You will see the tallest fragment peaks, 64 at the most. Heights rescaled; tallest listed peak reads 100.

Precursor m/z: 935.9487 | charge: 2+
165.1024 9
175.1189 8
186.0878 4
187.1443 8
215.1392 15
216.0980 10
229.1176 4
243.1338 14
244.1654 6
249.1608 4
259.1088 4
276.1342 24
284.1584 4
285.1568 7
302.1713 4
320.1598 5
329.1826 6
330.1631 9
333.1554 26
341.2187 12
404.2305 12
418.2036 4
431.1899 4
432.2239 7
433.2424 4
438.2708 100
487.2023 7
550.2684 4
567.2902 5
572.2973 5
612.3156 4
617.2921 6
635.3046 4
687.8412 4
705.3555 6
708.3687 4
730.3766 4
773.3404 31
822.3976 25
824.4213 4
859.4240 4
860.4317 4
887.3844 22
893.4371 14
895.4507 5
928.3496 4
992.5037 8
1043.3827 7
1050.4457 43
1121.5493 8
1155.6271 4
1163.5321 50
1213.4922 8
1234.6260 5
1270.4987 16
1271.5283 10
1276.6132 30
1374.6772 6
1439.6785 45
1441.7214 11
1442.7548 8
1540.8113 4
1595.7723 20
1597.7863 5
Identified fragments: 175.1189 y(1), 418.2036 y(3), 773.3404 y(6), 887.3844 y(7), 1050.4457 y(8), 1163.5321 y(9), 1276.6132 y(10), 1439.6785 y(11), 1595.7723 y(13), 276.1342 b(2), 333.1554 b(3), 432.2239 b(4), 708.3687 b(6), 259.1088 b(2)-NH3, 404.2305 a(4), 186.0878 internal QG, 285.1568 internal QGV, 320.1598 internal GVY, 433.2424 internal GVYI
Interpretation: FQGVYILYNPEENER
ID confidence: 99%
Chemical formula: C85H123N21O27
Protein match: NADH-quinone oxidoreductase subunit C/D 2 (nuoC2, O67335)
Position in protein: 69-83
Species: Aquifex aeolicus
Observed mass: 1869.883 Da
Residues whose order the peaks leave open: F1-Q2, P10-E12, N13-E14

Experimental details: Sample organism: Aquifex aeolicus. Digestion of the proteins employed trypsin. Instrument: Q Exactive, HCD.